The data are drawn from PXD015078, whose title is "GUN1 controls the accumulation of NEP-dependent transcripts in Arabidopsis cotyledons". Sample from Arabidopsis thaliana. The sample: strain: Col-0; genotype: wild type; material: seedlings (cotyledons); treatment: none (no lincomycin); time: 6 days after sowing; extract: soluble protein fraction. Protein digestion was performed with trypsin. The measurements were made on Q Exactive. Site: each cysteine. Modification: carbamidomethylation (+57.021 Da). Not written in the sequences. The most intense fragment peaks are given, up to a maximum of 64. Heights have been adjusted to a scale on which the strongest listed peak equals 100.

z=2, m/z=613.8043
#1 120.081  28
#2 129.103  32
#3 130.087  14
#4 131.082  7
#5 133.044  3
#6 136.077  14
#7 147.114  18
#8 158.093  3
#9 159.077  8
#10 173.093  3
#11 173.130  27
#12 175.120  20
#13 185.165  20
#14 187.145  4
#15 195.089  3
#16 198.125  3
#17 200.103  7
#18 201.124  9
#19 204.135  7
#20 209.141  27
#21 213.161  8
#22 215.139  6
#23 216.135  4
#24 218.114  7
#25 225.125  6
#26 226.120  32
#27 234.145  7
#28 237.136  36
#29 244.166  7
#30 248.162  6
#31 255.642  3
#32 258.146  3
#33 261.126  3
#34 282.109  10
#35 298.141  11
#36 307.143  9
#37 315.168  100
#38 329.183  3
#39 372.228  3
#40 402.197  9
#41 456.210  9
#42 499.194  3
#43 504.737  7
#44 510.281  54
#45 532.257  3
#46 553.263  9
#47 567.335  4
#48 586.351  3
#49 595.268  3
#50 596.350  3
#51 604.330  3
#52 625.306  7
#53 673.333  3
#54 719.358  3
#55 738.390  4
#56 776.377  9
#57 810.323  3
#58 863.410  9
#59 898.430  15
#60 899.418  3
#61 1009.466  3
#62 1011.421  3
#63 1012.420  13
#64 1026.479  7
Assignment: SLQCIDPHTR
Confidence: near certain
Chemical formula: C50H83N17O17S
Mass error: +5.5 ppm
Matched peaks:
#1 120.081  28 <none>
#2 129.103  32 <none>
#3 130.087  14 <none>
#4 131.082  7 <none>
#5 133.044  3 <immonium C(cam)>
#6 136.077  14 <none>
#7 147.114  18 <none>
#8 158.093  3 <y1-NH3>
#9 159.077  8 <none>
#10 173.093  3 <none>
#11 173.130  27 <a2>
#12 175.120  20 <y1>
#13 185.165  20 <none>
#14 187.145  4 <none>
#15 195.089  3 <none>
#16 198.125  3 <none>
#17 200.103  7 <none>
#18 201.124  9 <b2>
#19 204.135  7 <none>
#20 209.141  27 <none>
#21 213.161  8 <none>
#22 215.139  6 <none>
#23 216.135  4 <none>
#24 218.114  7 <none>
#25 225.125  6 <none>
#26 226.120  32 <none>
#27 234.145  7 <none>
#28 237.136  36 <none>
#29 244.166  7 <none>
#30 248.162  6 <none>
#31 255.642  3 <none>
#32 258.146  3 <none>
#33 261.126  3 <none>
#34 282.109  10 <none>
#35 298.141  11 <none>
#36 307.143  9 <none>
#37 315.168  100 <none>
#38 329.183  3 <b3>
#39 372.228  3 <none>
#40 402.197  9 <none>
#41 456.210  9 <none>
#42 499.194  3 <none>
#43 504.737  7 <y8-H2O++>
#44 510.281  54 <y4>
#45 532.257  3 <none>
#46 553.263  9 <none>
#47 567.335  4 <none>
#48 586.351  3 <none>
#49 595.268  3 <none>
#50 596.350  3 <none>
#51 604.330  3 <none>
#52 625.306  7 <y5>
#53 673.333  3 <none>
#54 719.358  3 <none>
#55 738.390  4 <y6>
#56 776.377  9 <none>
#57 810.323  3 <none>
#58 863.410  9 <none>
#59 898.430  15 <y7>
#60 899.418  3 <none>
#61 1009.466  3 <y8-NH3>
#62 1011.421  3 <none>
#63 1012.420  13 <none>
#64 1026.479  7 <y8>